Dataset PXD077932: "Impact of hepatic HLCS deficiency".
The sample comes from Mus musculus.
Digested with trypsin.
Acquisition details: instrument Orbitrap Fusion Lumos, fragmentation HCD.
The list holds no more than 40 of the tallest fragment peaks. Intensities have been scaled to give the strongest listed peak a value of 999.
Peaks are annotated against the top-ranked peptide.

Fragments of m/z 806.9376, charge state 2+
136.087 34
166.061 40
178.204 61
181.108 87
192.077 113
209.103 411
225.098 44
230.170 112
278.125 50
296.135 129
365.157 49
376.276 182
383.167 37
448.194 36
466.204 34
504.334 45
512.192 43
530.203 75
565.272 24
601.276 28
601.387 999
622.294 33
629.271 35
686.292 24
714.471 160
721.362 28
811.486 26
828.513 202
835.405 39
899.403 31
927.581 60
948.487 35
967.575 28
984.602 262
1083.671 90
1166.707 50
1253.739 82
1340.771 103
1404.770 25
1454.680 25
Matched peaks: 376.276 (y1 +K[+229.1629]); 504.334 (y2 +Q); 601.387 (y3 +P); 714.471 (y4 +L); 828.513 (y5 +N); 927.581 (y6 +V); 984.602 (y7 +G); 1083.671 (y8 +V); 1404.770 (y11 +SSM[+15.9949]); 209.103 (b2 +AH); 296.135 (b3 +S); 383.167 (b4 +S); 530.203 (b5 +M[+15.9949]); 629.271 (b6 +V); 686.292 (b7 +G); 899.403 (b9 +VN); 811.486 (y5-NH3); 967.575 (y7-NH3); 1166.707 (y9-CH4SO); 1253.739 (y10-CH4SO); 1340.771 (y11-CH4SO); 278.125 (b3-H2O); 365.157 (b4-H2O); 466.204 (b5-CH4SO); 512.192 (b5-H2O); 565.272 (b6-CH4SO); 622.294 (b7-CH4SO); 721.362 (b8-CH4SO); 835.405 (b9-CH4SO); 948.487 (b10-CH4SO); 181.108 (a2); 601.276 (a6); 225.098 (HS internal); 230.170 (tag ion)
First choice: AHSSM[+15.9949]VGVNLPQK[+229.1629]
Confidence: very high
Modified residues: oxidation on M5 and a TMT 6/10/11-plex tag on K13
Bonds covered: 11 of 12
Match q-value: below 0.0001
Species: Mus musculus
Precursor neutral mass: 1611.861 Da
Residues whose order the peaks leave open: A1-H2